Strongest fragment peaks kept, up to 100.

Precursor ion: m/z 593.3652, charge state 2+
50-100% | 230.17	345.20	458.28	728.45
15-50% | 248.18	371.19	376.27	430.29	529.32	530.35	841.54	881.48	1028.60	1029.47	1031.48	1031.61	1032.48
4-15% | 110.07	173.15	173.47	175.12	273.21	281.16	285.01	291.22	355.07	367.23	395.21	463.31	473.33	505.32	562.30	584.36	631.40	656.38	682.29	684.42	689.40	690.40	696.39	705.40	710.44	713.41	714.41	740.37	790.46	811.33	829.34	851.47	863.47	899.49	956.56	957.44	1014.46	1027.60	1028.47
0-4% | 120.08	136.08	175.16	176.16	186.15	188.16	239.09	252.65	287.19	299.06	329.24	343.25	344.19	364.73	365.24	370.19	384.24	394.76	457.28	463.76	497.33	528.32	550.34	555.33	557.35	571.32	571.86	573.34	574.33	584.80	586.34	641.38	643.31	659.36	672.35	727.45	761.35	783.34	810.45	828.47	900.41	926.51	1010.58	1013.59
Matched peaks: 376.27 (y1) | 473.33 (y2) | 530.35 (y3) | 631.40 (y4) | 728.45 (y5) | 364.73 (y5²⁺) | 841.54 (y6) | 345.20 (b1) | 458.28 (b2) | 555.33 (b3) | 656.38 (b4) | 713.41 (b5) | 810.45 (b6) | 710.44 (y5-H2O) | 430.29 (a2) | 584.36 (parent-H2O²⁺) | 230.17 (whole tag)
What it could be:
* (tmt)-DIPTGPK(tmt) (confidence 99%)
Theoretical neutral mass: 1184.7171 Da
Bonds covered: 6 of 6
From protein: RNA helicase (CTHT_0054430, G0SBQ7)
Neutral mass: 1184.716 Da

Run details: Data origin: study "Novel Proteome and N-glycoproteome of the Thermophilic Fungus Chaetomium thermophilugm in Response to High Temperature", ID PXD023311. Sample: Thermochaetoides thermophila. Recorded for this sample: strain: CGMCC 3.17990; material: mycelium; medium: CCM medium; time: 3 days growth; temperature: 30, 50 and 55 °C mixed in one TMT set; fraction: 3. The sample was digested using trypsin. Instrument: Q Exactive Plus (fragmentation by HCD).